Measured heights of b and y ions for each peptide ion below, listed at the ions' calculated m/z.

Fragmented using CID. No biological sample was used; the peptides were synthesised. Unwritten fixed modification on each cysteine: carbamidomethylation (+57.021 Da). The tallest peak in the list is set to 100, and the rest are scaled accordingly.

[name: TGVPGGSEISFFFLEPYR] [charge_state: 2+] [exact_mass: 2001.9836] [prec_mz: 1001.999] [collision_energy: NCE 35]
No. mass INTENSITY ion
1 338.182 0.1 y2+
2 355.198 0.1 b4+
3 412.219 0.1 b5+
4 435.235 7.0 y3+
5 469.241 0.2 b6+
6 556.273 0.2 b7+
7 564.278 5.5 y4+
8 603.303 0.1 y9++
9 677.362 2.5 y5+
10 685.315 0.6 b8+
11 724.366 0.1 y11++
12 796.393 0.1 y13++
13 798.399 2.3 b9+
14 824.430 4.3 y6+
15 873.430 100.0 y15++
16 885.431 0.9 b10+
17 922.965 3.4 y16++
18 951.475 0.9 y17++
19 971.499 4.6 y7+
20 1032.500 1.1 b11+
21 1118.567 2.4 y8+
22 1179.568 1.5 b12+
23 1205.599 6.1 y9+
24 1318.683 2.4 y10+
25 1326.636 0.9 b13+
26 1439.721 2.3 b14+
27 1447.726 1.0 y11+
28 1534.758 0.6 y12+
29 1568.763 2.8 b15+
30 1591.779 0.4 y13+
31 1648.801 0.5 y14+
32 1665.816 0.1 b16+
33 1745.853 1.6 y15+
34 1828.879 0.1 b17+
//

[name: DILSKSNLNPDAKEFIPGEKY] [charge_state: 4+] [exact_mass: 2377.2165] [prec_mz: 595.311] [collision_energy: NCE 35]
No. mass INTENSITY ion
1 182.081 0.8 y1+
2 229.118 10.3 b2+
3 279.168 0.3 b5++
4 310.176 2.0 y2+
5 342.202 2.7 b3+
6 353.692 0.3 y6++
7 370.866 0.4 y9+++
8 379.706 0.7 b7++
9 394.545 1.1 y10+++
10 427.226 0.9 y7++
11 429.234 1.1 b4+
12 436.248 0.9 b8++
13 439.219 0.9 y3+
14 493.269 2.8 b9++
15 496.240 3.1 y4+
16 509.267 0.6 b14+++
17 540.947 0.7 y14+++
18 541.796 0.8 b10++
19 555.795 0.4 y9++
20 557.329 2.4 b5+
21 558.290 2.1 b15+++
22 591.314 0.1 y10++
23 593.293 0.1 y5+
24 595.984 0.1 b16+++
25 599.309 1.8 b11++
26 607.972 1.2 y16+++
27 628.335 0.6 b17+++
28 634.828 0.4 b12++
29 644.361 2.4 b6+
30 647.342 0.3 b18+++
31 648.827 1.2 y11++
32 690.357 0.6 b19+++
33 697.354 23.4 y12++
34 706.377 1.8 y6+
35 717.376 100.0 y19+++
36 733.055 1.9 b20+++
37 754.375 10.1 y13++
38 758.404 4.3 b7+
39 763.396 1.4 b14++
40 810.917 0.8 y14++
41 836.931 28.0 b15++
42 853.445 1.2 y7+
43 871.488 3.2 b8+
44 893.473 23.4 b16++
45 911.455 1.3 y16++
46 970.510 0.5 b18++
47 975.502 0.2 y17++
48 982.488 0.9 y8+
49 985.531 3.7 b9+
50 1035.031 0.3 b19++
51 1075.560 0.1 y19++
52 1082.584 0.1 b10+
53 1110.583 0.1 y9+
54 1181.620 0.1 y10+
55 1197.611 0.1 b11+
56 1268.648 0.2 b12+
57 1296.647 0.1 y11+
//

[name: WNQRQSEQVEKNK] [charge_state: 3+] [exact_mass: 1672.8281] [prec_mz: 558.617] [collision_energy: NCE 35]
No. mass INTENSITY ion
1 195.129 2.2 y3++
2 261.156 11.9 y2+
3 293.148 1.2 b4++
4 301.130 7.9 b2+
5 309.184 4.2 y5++
6 357.178 4.3 b5++
7 373.214 12.8 y6++
8 389.251 17.5 y3+
9 400.694 3.1 b6++
10 429.188 5.6 b3+
11 437.735 3.8 y7++
12 465.215 24.2 b7++
13 481.251 8.2 y8++
14 518.293 45.5 y4+
15 529.244 33.0 b8++
16 545.280 3.6 y9++
17 578.778 11.6 b9++
18 585.289 5.7 b4+
19 617.362 40.1 y5+
20 623.331 30.4 y10++
21 643.300 7.1 b10++
22 687.360 81.5 y11++
23 707.347 8.7 b11++
24 713.348 9.4 b5+
25 744.382 100.0 y12++
26 745.420 39.4 y6+
27 764.369 60.0 b12++
28 800.380 7.6 b6+
29 874.463 5.8 y7+
30 929.422 18.7 b7+
31 961.495 3.7 y8+
32 1057.481 3.7 b8+
33 1089.553 0.6 y9+
34 1156.549 1.4 b9+
35 1285.592 1.6 b10+
//

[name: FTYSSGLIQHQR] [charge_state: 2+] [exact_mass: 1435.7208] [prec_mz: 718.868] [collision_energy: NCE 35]
No. mass INTENSITY ion
1 249.123 5.2 b2+
2 303.178 22.9 y2+
3 397.735 1.0 y6++
4 412.187 2.3 b3+
5 426.246 1.9 y7++
6 440.236 55.8 y3+
7 469.762 11.4 y8++
8 499.219 4.0 b4+
9 513.278 24.3 y9++
10 567.783 1.2 b10++
11 568.295 100.0 y4+
12 586.251 10.6 b5+
13 594.810 93.0 y10++
14 643.272 2.7 b6+
15 645.333 26.4 y11++
16 681.379 70.9 y5+
17 756.356 8.2 b7+
18 794.463 21.1 y6+
19 851.485 83.7 y7+
20 869.440 10.1 b8+
21 938.517 53.9 y8+
22 997.499 7.4 b9+
23 1025.549 47.7 y9+
24 1134.558 20.7 b10+
25 1188.612 19.7 y10+
26 1262.616 11.3 b11+
27 1289.660 1.1 y11+
//

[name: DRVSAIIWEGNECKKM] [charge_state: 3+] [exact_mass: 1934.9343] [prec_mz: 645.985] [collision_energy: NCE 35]
No. mass INTENSITY ion
1 186.106 0.1 b3++
2 265.140 0.3 b5++
3 272.135 4.0 b2+
4 278.153 6.0 y2+
5 283.643 1.5 y4++
6 321.682 0.6 b6++
7 348.164 0.3 y5++
8 371.204 0.8 b3+
9 378.224 1.8 b7++
10 405.186 2.0 y6++
11 406.248 2.5 y3+
12 433.697 17.9 y7++
13 458.236 2.2 b4+
14 471.264 5.0 b8++
15 498.218 7.1 y8++
16 529.273 17.8 b5+
17 535.785 4.7 b9++
18 564.296 5.6 b10++
19 566.279 8.6 y4+
20 591.258 21.4 y9++
21 642.357 0.6 b6+
22 685.839 3.1 b12++
23 695.321 4.0 y5+
24 704.342 1.3 y11++
25 739.860 1.4 y12++
26 755.441 100.0 b7+
27 765.854 1.4 b13++
28 783.376 4.0 y13++
29 809.364 6.2 y6+
30 829.901 5.5 b14++
31 832.910 9.8 y14++
32 866.386 44.6 y7+
33 893.949 27.7 b15++
34 910.961 0.4 y15++
35 941.520 21.9 b8+
36 995.428 19.6 y8+
37 1070.563 13.2 b9+
38 1127.584 2.9 b10+
39 1181.508 12.4 y9+
40 1241.627 0.8 b11+
41 1294.592 1.2 y10+
42 1370.670 2.2 b12+
43 1530.701 1.6 b13+
44 1658.796 0.1 b14+
//

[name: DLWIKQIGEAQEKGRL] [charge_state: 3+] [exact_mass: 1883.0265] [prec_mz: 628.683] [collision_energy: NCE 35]
No. mass INTENSITY ion
1 229.118 7.0 b2+
2 237.163 1.4 y4++
3 288.203 1.0 y2+
4 345.224 11.8 y3+
5 365.714 2.3 y6++
6 392.721 1.6 b6++
7 401.233 36.1 y7++
8 415.198 26.1 b3+
9 449.263 1.6 b7++
10 465.754 4.2 y8++
11 473.319 14.3 y4+
12 494.265 19.3 y9++
13 528.282 10.5 b4+
14 542.295 3.0 b9++
15 550.807 14.9 y10++
16 602.362 19.3 y5+
17 614.836 37.6 y11++
18 656.377 2.7 b5+
19 678.883 100.0 y12++
20 706.364 1.8 b12++
21 730.421 9.2 y6+
22 735.425 83.7 y13++
23 770.412 2.9 b13++
24 784.435 6.1 b6+
25 801.458 8.8 y7+
26 828.465 56.1 y14++
27 876.973 2.9 b15++
28 897.519 5.2 b7+
29 930.500 2.0 y8+
30 954.541 1.7 b8+
31 987.522 8.0 y9+
32 1083.583 5.6 b9+
33 1100.606 3.5 y10+
34 1154.620 1.7 b10+
35 1228.664 1.5 y11+
36 1282.679 0.6 b11+
37 1356.759 0.2 y12+
38 1411.722 0.4 b12+
//

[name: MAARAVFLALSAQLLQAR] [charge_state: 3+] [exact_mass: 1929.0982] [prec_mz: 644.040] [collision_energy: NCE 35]
No. mass INTENSITY ion
1 203.085 0.5 b2+
2 244.153 0.7 y4++
3 246.156 18.6 y2+
4 251.134 0.5 b5++
5 274.122 0.6 b3+
6 374.202 56.7 b7++
7 374.215 56.7 y3+
8 400.243 4.0 y7++
9 430.223 3.5 b4+
10 430.744 3.5 b8++
11 443.759 2.1 y8++
12 466.263 8.2 b9++
13 487.299 43.7 y4+
14 500.301 5.2 y9++
15 501.260 3.4 b5+
16 522.805 13.5 b10++
17 535.819 4.8 y10++
18 566.321 15.7 b11++
19 592.362 6.2 y11++
20 600.329 22.7 b6+
21 600.383 22.7 y5+
22 601.839 18.2 b12++
23 665.869 28.1 b13++
24 665.896 28.1 y12++
25 715.430 3.3 y13++
26 722.411 100.0 b14++
27 728.441 24.8 y6+
28 747.397 5.0 b7+
29 750.948 4.3 y14++
30 778.953 93.3 b15++
31 799.478 11.6 y7+
32 860.481 8.8 b8+
33 864.518 3.1 y16++
34 878.501 28.7 b17++
35 886.510 12.0 y8+
36 931.518 7.4 b9+
37 999.595 3.4 y9+
38 1044.602 4.4 b10+
39 1070.632 1.0 y10+
40 1131.634 1.5 b11+
41 1183.716 0.1 y11+
42 1202.671 1.8 b12+
43 1330.730 0.5 b13+
44 1330.784 0.5 y12+
45 1684.957 0.1 b16+
//

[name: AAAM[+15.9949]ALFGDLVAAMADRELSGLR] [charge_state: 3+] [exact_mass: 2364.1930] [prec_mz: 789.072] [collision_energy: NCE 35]
No. mass INTENSITY ion
1 273.174 0.1 y5++
2 288.203 0.6 y2+
3 345.224 0.4 y3+
4 361.154 3.7 b4+
5 415.746 0.5 y7++
6 432.191 4.8 b5+
7 432.257 4.8 y4+
8 473.259 0.4 y8++
9 508.778 1.2 y9++
10 545.275 11.5 b6+
11 545.341 11.5 y5+
12 574.298 0.4 y10++
13 609.817 3.0 y11++
14 645.335 3.2 y12++
15 674.383 8.4 y6+
16 692.344 11.2 b7+
17 694.869 2.1 y13++
18 749.365 2.5 b8+
19 751.411 4.2 y14++
20 808.925 10.7 y15++
21 830.484 1.4 y7+
22 837.436 58.0 y16++
23 846.416 1.3 b17++
24 864.392 1.0 b9+
25 910.937 100.0 b18++
26 910.970 100.0 y17++
27 945.511 1.0 y8+
28 967.479 50.0 b19++
29 967.512 50.0 y18++
30 977.476 0.7 b10+
31 1003.030 49.5 y19++
32 1010.995 1.8 b20++
33 1076.544 20.1 b11+
34 1076.548 20.1 y20++
35 1112.067 4.0 y21++
36 1147.582 0.7 b12+
37 1147.585 0.7 y22++
38 1147.589 0.7 y10+
39 1218.619 0.1 b13+
40 1218.626 0.1 y11+
41 1349.659 0.7 b14+
42 1388.731 0.1 y13+
43 1420.696 0.1 b15+
//

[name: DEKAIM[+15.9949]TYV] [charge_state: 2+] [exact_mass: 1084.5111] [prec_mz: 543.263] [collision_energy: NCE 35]
No. mass INTENSITY ion
1 245.077 5.4 b2+
2 279.150 0.3 b5++
3 281.150 8.9 y2+
4 373.172 6.3 b3+
5 382.197 14.4 y3+
6 403.192 6.6 b7++
7 421.228 0.8 y7++
8 444.209 20.1 b4+
9 484.723 100.0 b8++
10 529.233 27.8 y4+
11 557.293 28.8 b5+
12 642.317 3.1 y5+
13 704.328 25.2 b6+
14 713.354 4.3 y6+
15 805.376 23.9 b7+
16 841.449 11.2 y7+
17 968.439 37.3 b8+
18 970.491 1.3 y8+
//

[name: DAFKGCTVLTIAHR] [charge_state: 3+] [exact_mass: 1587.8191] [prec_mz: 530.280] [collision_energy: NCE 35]
No. mass INTENSITY ion
1 156.593 1.3 y2++
2 175.119 7.8 y1+
3 187.071 8.4 b2+
4 192.111 1.4 y3++
5 248.653 1.0 y4++
6 260.132 8.7 b5++
7 299.177 10.9 y5++
8 312.178 10.2 y2+
9 334.140 8.1 b3+
10 340.147 6.2 b6++
11 355.719 23.4 y6++
12 383.215 28.4 y3+
13 390.671 13.3 b7++
14 405.253 3.4 y7++
15 440.205 12.4 b8++
16 455.777 2.3 y8++
17 462.235 8.7 b4+
18 496.299 40.8 y4+
19 496.747 40.8 b9++
20 547.271 9.6 b10++
21 564.303 13.3 y10++
22 597.347 100.0 y5+
23 628.351 11.4 y11++
24 679.287 6.3 b6+
25 701.885 17.6 y12++
26 707.861 4.6 b13++
27 710.431 36.9 y6+
28 737.403 1.2 y13++
29 780.334 11.0 b7+
30 809.499 14.3 y7+
31 879.403 24.1 b8+
32 910.547 0.5 y8+
33 992.487 4.2 b9+
34 1093.535 2.9 b10+
//

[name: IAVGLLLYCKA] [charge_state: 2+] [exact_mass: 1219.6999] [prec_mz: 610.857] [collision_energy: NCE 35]
No. mass INTENSITY ion
1 218.150 6.0 y2+
2 284.197 10.1 b3+
3 341.218 9.1 b4+
4 378.181 2.3 y3+
5 384.210 4.2 y6++
6 454.302 48.3 b5+
7 469.262 5.8 y8++
8 518.797 35.1 y9++
9 541.244 35.4 y4+
10 566.333 62.1 b10++
11 567.386 100.0 b6+
12 654.328 46.7 y5+
13 680.471 48.7 b7+
14 767.412 30.1 y6+
15 843.534 18.5 b8+
16 880.496 3.2 y7+
17 937.518 16.1 y8+
18 1003.565 9.6 b9+
19 1036.586 11.1 y9+
//

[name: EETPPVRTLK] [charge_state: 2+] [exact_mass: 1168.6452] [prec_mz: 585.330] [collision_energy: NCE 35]
No. mass INTENSITY ion
1 259.092 8.4 b2+
2 260.197 3.3 y2+
3 357.237 4.5 y6++
4 360.140 7.0 b3+
5 361.245 5.1 y3+
6 405.763 100.0 y7++
7 455.735 1.7 b8++
8 456.287 80.5 y8++
9 457.193 22.4 b4+
10 512.277 10.9 b9++
11 517.346 14.0 y4+
12 520.809 17.7 y9++
13 616.414 2.6 y5+
14 653.314 3.0 b6+
15 713.467 27.7 y6+
16 809.415 4.4 b7+
17 810.520 95.8 y7+
18 910.463 4.2 b8+
19 911.567 18.4 y8+
20 1023.547 24.5 b9+
21 1040.610 1.1 y9+
//